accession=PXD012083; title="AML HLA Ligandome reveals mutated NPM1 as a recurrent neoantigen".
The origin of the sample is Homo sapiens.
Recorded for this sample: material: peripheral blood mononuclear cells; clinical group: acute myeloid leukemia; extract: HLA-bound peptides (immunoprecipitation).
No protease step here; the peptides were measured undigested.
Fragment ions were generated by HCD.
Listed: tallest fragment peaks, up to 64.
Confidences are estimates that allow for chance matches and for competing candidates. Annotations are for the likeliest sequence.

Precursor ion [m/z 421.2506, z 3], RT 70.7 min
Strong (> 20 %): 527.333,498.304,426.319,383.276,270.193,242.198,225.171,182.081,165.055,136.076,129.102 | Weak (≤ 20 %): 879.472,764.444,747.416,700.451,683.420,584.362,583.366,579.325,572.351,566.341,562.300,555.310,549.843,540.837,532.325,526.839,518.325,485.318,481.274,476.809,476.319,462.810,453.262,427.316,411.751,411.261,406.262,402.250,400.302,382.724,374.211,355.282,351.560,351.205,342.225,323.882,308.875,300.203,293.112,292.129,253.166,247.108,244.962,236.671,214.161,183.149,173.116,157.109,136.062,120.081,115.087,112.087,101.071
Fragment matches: 182.081 is y1 +Y; 579.325 is y4 +RIQ; 764.444 is y6 +GK; 382.724 is y6^2+; 879.472 is y7 +D; 270.193 is b2 +RI; 383.276 is b3 +L; 498.304 is b4 +D; 683.420 is b6 +GK; 476.809 is b8^2+ +RI; 540.837 is b9^2+ +Q; 292.129 is y2-H2O; 293.112 is y2-NH3; 562.300 is y4-NH3; 747.416 is y6-NH3; 374.211 is y6-NH3^2+; 253.166 is b2-NH3; 481.274 is b4-NH3; 411.261 is b7-H2O^2+; 411.751 is b7-NH3^2+; 532.325 is b9-NH3^2+; 242.198 is a2; 355.282 is a3; 342.225 is internal-GKR; 101.071 is Imm-Q; 112.087 is Imm-R-NH3; 136.076 is Imm-Y
Best candidate: RILDGKRIQY
Chance of being right: 0.99
Chemical formula: C56H96N18O15; Calculated mass: 1260.7303 Da; Intensity explained: 57%; Cleavages seen: 6 of 9; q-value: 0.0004; Protein: SH3 domain-binding glutamic acid-rich-like protein 3 (SH3BGRL3, Q9H299); Position in protein: 26-35; Protein's organism: Homo sapiens; Precursor neutral mass: 1260.730 Da; Stretches of unproven order: R1-I2, G5-K6, R7-I8